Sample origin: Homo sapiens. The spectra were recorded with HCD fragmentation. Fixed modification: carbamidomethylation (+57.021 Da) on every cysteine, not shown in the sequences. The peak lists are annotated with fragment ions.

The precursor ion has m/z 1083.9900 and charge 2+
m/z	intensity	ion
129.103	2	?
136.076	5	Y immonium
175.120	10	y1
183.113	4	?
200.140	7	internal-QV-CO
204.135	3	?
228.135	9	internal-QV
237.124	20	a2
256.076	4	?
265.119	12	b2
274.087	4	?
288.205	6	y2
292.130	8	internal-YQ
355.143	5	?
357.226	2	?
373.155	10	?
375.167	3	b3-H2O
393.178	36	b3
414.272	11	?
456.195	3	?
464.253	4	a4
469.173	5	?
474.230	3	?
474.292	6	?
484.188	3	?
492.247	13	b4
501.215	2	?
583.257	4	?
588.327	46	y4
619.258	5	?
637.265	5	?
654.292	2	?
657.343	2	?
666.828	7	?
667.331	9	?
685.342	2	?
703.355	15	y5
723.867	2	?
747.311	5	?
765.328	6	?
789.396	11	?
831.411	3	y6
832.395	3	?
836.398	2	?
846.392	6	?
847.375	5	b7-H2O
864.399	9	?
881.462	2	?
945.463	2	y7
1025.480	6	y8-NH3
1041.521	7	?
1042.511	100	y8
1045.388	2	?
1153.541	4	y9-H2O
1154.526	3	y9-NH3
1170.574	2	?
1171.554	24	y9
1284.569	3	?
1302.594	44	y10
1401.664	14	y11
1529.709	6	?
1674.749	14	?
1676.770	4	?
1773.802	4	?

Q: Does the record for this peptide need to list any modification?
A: Yes, it is modified: deamidation on N13.

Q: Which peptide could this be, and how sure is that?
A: TYQVCNVMEPNQN[+0.9840]NWLR, probability 95%